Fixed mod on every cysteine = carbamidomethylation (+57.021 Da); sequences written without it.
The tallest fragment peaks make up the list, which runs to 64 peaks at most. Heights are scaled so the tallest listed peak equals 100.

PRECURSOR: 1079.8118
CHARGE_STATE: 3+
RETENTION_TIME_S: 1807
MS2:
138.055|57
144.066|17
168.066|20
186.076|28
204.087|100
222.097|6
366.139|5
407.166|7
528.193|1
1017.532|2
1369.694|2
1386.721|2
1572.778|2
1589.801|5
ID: no reliable match
Precursor neutral mass: 3236.414 Da

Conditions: Organism(s): Equus caballus. Sample details: material: synovial fluid; health: osteochondrosis; extract: ProteoMiner low-abundance protein enrichment, on-bead tryptic digest. The proteins underwent trypsin digestion. Spectra from Q Exactive.